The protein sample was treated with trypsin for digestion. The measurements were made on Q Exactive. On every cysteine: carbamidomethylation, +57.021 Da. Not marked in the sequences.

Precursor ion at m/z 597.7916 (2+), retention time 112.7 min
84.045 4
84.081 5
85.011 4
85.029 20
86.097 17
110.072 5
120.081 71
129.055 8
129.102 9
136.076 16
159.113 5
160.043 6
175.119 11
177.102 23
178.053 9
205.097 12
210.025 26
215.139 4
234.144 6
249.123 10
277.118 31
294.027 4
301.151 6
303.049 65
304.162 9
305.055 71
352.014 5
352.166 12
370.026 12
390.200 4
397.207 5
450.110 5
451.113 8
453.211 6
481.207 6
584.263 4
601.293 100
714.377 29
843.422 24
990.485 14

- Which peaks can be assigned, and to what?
  175.119 y1; 304.162 y2; 601.293 y5; 301.151 y5^2; 714.377 y6; 843.422 y7; 990.485 y8; 205.097 b2; 352.166 b3; 481.207 b4; 584.263 y5-17; 177.102 a2; 453.211 a4; 249.123 internal FE-28; 277.118 internal FE; 390.200 internal FEL; 84.045 immonium E-18; 86.097 immonium L/I; 120.081 immonium F

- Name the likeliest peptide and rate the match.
  GFFELPAEER
Probability: 99%
Also possible: none in contention